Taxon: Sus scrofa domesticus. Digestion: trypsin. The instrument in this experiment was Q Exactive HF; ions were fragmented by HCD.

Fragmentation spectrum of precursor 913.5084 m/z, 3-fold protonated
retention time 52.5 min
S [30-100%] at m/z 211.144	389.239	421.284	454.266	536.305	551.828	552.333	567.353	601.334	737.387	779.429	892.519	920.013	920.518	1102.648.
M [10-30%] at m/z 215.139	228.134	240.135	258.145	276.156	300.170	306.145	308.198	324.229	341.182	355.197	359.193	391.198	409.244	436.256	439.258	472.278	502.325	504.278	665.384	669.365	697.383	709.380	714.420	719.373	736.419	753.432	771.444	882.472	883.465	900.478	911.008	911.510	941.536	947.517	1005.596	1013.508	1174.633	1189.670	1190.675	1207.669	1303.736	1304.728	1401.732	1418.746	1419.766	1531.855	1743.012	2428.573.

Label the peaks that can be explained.
276.156 (y2 +EK), 389.239 (y3 +I), 502.325 (y4 +I), 665.384 (y5 +Y), 779.429 (y6 +N), 892.519 (y7 +I), 1005.596 (y8 +I), 1102.648 (y9 +P), 551.828 (y9++), 1189.670 (y10 +S), 1303.736 (y12 +GG), 1418.746 (y13 +D), 1531.855 (y14 +I), 920.013 (y17++ +PPL), 1190.675 (y21++), 258.145 (b3 +GTV), 359.193 (b4 +T), 472.278 (b5 +L), 771.444 (b7 +LW), 900.478 (b8 +E), 1207.669 (b11 +PPL), 1401.732 (y13-NH3), 911.008 (y17-H2O++), 911.510 (y17-NH3++), 240.135 (b3-H2O), 341.182 (b4-H2O), 454.266 (b5-H2O), 567.353 (b6-H2O), 753.432 (b7-H2O), 882.472 (b8-H2O), 211.144 (int PL), 215.139 (int TL), 228.134 (int IN), 300.170 (int LW), 308.198 (int PPL), 324.229 (int PLI), 355.197 (int GSPI), 391.198 (int INY), 421.284 (int PPLI), 439.258 (int PLID), 504.278 (int IINY), 536.305 (int PPLID), 601.334 (int PIINY), 714.420 (int PIINYI), 552.333 (y9++ M+1), 920.518 (y17++ M+1)

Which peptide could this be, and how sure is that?
GTVTLLWEPPLIDGGSPIINYIIEK
Estimated confidence: almost certain

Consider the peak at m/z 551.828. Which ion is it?
m/z 551.828 is labelled y9++, which refers to the last 9 residues (PIINYIIEK), charge 2+.

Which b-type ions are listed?
b3, b4, b5, b7, b8 and b11.

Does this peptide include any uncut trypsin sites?
There are none.